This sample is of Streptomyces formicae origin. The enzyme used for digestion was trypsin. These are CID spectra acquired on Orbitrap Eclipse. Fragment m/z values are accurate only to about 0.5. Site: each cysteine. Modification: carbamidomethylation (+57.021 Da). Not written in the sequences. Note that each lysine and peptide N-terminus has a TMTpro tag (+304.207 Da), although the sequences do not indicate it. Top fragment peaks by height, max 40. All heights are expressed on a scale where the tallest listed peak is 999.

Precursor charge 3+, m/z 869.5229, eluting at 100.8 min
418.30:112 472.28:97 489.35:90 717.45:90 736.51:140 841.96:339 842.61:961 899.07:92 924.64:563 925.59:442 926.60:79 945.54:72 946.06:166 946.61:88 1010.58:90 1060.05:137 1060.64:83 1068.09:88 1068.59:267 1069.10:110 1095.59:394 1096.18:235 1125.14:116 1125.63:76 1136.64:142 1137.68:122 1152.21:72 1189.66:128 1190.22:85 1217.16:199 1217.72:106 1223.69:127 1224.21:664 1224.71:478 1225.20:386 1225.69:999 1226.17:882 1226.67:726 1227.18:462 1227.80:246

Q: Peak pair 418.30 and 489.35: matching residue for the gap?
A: Subtraction gives 71.05, which matches the residue mass of alanine (A) (71.04).

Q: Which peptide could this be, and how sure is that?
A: LAVETGLQVVRPDLPLELIAR
ID confidence: almost certain

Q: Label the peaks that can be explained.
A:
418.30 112 b1
472.28 97 y4
489.35 90 b2
717.45 90 b4
736.51 140 none
841.96 339 b13++
842.61 961 none
899.07 92 none
924.64 563 y8
925.59 442 none
926.60 79 none
945.54 72 none
946.06 166 y17++
946.61 88 none
1010.58 90 y18++
1060.05 137 none
1060.64 83 none
1068.09 88 none
1068.59 267 b17++
1069.10 110 none
1095.59 394 y20++
1096.18 235 none
1125.14 116 b18++
1125.63 76 none
1136.64 142 y10
1137.68 122 y10 isotope
1152.21 72 none
1189.66 128 none
1190.22 85 none
1217.16 199 b20++
1217.72 106 none
1223.69 127 none
1224.21 664 none
1224.71 478 none
1225.20 386 none
1225.69 999 none
1226.17 882 none
1226.67 726 none
1227.18 462 none
1227.80 246 none

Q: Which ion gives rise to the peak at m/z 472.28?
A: What appears at m/z 472.28 is y4, namely the last 4 residues (LIAR), charge 1+.

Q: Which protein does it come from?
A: Uncharacterized protein (KY5_4999, A0A291QES7), residues 273 to 293.

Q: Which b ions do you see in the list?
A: b1, b2, b4, b13, b17, b18 and b20.

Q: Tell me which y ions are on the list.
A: y4, y8, y10, y17, y18 and y20.